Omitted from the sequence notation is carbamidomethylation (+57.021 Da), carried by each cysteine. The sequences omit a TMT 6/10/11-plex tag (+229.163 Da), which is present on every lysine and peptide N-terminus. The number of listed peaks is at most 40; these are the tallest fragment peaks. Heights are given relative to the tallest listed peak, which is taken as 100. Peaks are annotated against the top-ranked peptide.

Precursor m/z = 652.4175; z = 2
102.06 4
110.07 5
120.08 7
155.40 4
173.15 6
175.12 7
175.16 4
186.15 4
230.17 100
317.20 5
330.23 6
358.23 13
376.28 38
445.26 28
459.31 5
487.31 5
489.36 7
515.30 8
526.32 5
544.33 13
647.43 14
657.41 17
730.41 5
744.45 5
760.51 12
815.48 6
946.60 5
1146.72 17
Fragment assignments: 376.28: y1 +K; 489.36: y2 +I; 647.43: y4 +SA; 760.51: y5 +I; 358.23: b1 +Q; 445.26: b2 +S; 544.33: b3 +V; 657.41: b4 +I; 744.45: b5 +S; 815.48: b6 +A; 526.32: b3-H2O; 330.23: a1; 230.17: tag ion
Best hit: QSVISAIK
Probability correct: 99%
PTMs: only the fixed ones
Precursor mass error: -5.5 ppm
Intensity explained: 75%
Bond coverage: 7 of 7
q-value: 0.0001
Organism: Danio rerio
Precursor neutral mass: 1302.820 Da
Residues the ladder does not order: none

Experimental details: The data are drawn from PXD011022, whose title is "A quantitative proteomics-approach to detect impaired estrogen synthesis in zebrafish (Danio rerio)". Sample from Danio rerio. Recorded for this sample: material: testis; time: 21 days exposure. Enzyme: trypsin. Recorded on Q Exactive.